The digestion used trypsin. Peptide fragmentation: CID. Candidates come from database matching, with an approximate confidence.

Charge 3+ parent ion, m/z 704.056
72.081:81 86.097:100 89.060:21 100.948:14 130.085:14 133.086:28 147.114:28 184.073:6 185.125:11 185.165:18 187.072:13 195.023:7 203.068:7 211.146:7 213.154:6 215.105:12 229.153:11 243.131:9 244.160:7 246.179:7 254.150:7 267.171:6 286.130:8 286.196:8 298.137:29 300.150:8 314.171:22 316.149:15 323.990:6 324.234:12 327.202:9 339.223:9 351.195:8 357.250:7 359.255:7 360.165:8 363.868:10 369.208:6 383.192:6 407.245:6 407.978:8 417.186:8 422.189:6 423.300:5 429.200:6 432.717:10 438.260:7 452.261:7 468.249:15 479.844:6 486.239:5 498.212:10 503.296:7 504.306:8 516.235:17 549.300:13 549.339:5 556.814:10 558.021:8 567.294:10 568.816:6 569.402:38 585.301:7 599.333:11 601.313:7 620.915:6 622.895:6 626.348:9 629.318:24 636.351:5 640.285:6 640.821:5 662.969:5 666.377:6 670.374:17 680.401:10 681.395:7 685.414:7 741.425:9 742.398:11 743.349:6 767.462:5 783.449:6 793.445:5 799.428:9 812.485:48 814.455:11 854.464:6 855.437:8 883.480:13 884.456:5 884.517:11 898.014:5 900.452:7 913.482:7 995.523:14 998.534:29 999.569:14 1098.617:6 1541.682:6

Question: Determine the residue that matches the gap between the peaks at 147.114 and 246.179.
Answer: The residue matching the gap of 99.065 is valine (V), residue mass 99.068.

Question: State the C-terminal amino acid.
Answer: Lysine, K.

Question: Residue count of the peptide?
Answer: Residue count: 21.

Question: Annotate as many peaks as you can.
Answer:
mz,ion
86.097,L/I immonium
72.081,V immonium
812.485,y8+
569.402,y5+
998.534,y10+
298.137,b3-H2O+
147.114,y1+
629.318,b6+
314.171,int LEA
516.235,b5+
316.149,b3+
995.523,b10-H2O+
130.085,y1-NH3+
187.072,int DA
229.153,y2-NH3+
742.398,b7+
498.212,b5-H2O+
741.425,y15++
799.428,b8+
900.452,b9+
203.068,b2+
211.146,int PL
246.179,y2+
898.014,y18++

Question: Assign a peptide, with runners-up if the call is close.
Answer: DSLEAILGTLVDAGADPLLVK, probability 99%

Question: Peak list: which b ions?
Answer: b2, b3, b5, b6, b7, b8 and b9.

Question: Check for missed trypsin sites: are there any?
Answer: Missed sites: 0.

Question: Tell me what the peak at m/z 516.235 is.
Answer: m/z 516.235 is labelled b5+, which refers to the first 5 residues (DSLEA), charge 1+.

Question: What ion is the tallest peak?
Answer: mz=86.097; ion=L/I immonium; description=the immonium ion of leucine or isoleucine